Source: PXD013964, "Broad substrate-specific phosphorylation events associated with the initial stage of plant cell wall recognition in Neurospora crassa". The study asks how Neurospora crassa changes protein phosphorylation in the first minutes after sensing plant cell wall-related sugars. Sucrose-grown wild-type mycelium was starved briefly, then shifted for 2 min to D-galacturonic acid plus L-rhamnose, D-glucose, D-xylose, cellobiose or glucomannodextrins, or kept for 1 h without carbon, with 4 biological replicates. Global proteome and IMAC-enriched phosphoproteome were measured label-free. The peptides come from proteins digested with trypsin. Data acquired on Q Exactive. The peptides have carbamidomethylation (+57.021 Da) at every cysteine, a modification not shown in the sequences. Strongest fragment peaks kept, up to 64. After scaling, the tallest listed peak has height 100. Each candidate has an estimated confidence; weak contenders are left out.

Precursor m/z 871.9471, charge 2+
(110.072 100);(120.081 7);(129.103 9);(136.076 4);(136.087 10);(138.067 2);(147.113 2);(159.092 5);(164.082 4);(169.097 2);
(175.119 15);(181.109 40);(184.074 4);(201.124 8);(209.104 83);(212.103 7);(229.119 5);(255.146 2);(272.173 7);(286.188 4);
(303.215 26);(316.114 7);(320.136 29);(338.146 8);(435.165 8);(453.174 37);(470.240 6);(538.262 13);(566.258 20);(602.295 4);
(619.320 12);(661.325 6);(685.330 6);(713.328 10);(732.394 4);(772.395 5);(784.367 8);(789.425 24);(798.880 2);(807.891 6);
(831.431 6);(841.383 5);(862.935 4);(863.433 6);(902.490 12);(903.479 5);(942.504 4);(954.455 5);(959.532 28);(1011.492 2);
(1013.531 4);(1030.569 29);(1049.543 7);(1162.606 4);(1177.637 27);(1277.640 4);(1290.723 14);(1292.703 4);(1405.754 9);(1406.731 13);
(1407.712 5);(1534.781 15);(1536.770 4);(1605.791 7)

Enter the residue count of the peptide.
Length: 16 residues.

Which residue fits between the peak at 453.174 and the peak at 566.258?
Peak-to-peak difference 113.084; matches leucine or isoleucine (L/I), residue mass 113.084.

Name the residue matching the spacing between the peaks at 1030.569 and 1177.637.
The spacing comes out at 147.068. That corresponds to phenylalanine (F), residue mass 147.068.

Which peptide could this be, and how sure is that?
{"HAEDLFAGIGISNDRK": "99%"}

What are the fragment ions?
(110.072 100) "H immonium";(120.081 7) "F immonium";(129.103 9) "y1-H2O";(136.076 4) "?";(136.087 10) "?";(138.067 2) "?";(147.113 2) "y1";(159.092 5) "?";(164.082 4) "?";(169.097 2) "?";
(175.119 15) "?";(181.109 40) "a2";(184.074 4) "?";(201.124 8) "internal IS";(209.104 83) "b2";(212.103 7) "?";(229.119 5) "internal DL";(255.146 2) "?";(272.173 7) "?";(286.188 4) "y2-NH3";
(303.215 26) "y2";(316.114 7) "internal AED";(320.136 29) "b3-H2O";(338.146 8) "b3";(435.165 8) "b4-H2O";(453.174 37) "b4";(470.240 6) "?";(538.262 13) "a5";(566.258 20) "b5";(602.295 4) "y5-NH3";
(619.320 12) "y5";(661.325 6) "?";(685.330 6) "a6";(713.328 10) "b6";(732.394 4) "y6";(772.395 5) "y7-NH3";(784.367 8) "b7";(789.425 24) "y7";(798.880 2) "?";(807.891 6) "?";
(831.431 6) "?";(841.383 5) "b8";(862.935 4) "prec-H2O++";(863.433 6) "prec-NH3++";(902.490 12) "?";(903.479 5) "?";(942.504 4) "y9-NH3";(954.455 5) "b9";(959.532 28) "y9";(1011.492 2) "b10";
(1013.531 4) "y10-NH3";(1030.569 29) "y10";(1049.543 7) "?";(1162.606 4) "?";(1177.637 27) "y11";(1277.640 4) "?";(1290.723 14) "y12";(1292.703 4) "?";(1405.754 9) "y13";(1406.731 13) "?";
(1407.712 5) "?";(1534.781 15) "y14";(1536.770 4) "?";(1605.791 7) "?"